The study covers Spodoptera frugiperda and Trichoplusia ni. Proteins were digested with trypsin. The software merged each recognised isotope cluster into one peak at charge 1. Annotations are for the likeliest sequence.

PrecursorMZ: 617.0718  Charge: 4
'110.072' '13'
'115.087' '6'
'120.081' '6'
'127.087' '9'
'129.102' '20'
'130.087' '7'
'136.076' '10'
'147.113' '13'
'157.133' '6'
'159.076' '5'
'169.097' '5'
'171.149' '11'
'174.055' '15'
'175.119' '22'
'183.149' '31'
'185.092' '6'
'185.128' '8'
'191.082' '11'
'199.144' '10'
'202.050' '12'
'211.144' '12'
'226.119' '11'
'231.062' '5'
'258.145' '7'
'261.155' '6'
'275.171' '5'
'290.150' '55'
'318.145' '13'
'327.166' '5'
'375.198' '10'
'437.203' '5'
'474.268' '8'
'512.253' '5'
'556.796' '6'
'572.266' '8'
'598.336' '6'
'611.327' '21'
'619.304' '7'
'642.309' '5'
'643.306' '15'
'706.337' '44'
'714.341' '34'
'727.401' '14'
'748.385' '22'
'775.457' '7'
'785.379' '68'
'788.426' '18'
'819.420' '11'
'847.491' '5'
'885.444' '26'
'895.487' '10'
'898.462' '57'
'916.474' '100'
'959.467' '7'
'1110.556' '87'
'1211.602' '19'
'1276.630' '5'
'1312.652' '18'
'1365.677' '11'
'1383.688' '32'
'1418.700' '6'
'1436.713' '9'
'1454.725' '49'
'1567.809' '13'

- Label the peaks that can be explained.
  - y1, 175.119
- y3, 375.198
- y4, 474.268
- y5, 611.327
- y6, 748.385
- y7, 885.444
- y9, 1110.556
- y10, 1211.602
- y11, 1312.652
- y12, 1383.688
- y13, 1454.725
- y14, 1567.809
- b5, 572.266
- b6, 643.306
- b7, 714.341
- b8, 785.379
- b9, 898.462
- y12-18, 1365.677
- y13-18, 1436.713
- b2-18^2+, 120.081
- int. AL-28, 157.133
- int. AL, 185.128
- int. PQ, 226.119
- int. TPQ, 327.166
- imm H, 110.072

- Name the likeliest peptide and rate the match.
  KQDEAAAALLAATTPQHHHVAER [0.99]

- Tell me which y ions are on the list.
  y1, y3, y4, y5, y6, y7, y9, y10, y11, y12, y13 and y14.

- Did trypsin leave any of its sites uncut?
  Cleavage did not occur after K1; the total is 1.

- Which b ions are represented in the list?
  b5, b6, b7, b8 and b9.